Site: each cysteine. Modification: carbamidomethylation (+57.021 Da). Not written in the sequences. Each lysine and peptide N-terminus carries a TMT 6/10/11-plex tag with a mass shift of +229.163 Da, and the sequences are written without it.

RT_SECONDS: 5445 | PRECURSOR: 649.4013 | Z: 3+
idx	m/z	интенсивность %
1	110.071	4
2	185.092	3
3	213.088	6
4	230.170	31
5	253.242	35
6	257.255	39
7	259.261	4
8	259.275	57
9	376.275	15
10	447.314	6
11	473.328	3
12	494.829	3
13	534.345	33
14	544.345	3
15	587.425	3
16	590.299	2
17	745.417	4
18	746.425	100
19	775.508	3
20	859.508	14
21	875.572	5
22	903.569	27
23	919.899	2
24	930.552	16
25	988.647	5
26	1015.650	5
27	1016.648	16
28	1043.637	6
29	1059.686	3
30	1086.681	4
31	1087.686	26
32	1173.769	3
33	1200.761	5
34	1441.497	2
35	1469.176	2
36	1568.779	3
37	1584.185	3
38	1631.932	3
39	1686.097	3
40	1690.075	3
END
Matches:
1) KTSQIAIPDSAK [very high]
Calculated mass: 1945.1817 Da; Matched intensity: 63%; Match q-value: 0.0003; Stretches of unproven order: T2-S3, P8-D9
Matched peaks: y1 376.28, y2 447.31, y3 534.35, y5 746.43, y6 859.51, y7 930.55, y8 1043.64, b1 587.43, b3 775.51, b4 903.57, b5 1016.65, b6 1087.69, b6++ 544.35, b7 1200.76, a4 875.57, a6 1059.69, internal PD-CO 185.09, internal PD 213.09, intact tag 230.17

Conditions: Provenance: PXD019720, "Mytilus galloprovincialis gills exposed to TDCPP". The biological source of the sample is Mytilus galloprovincialis. Protein digestion was performed with trypsin. Acquisition was done on LTQ Orbitrap Elite.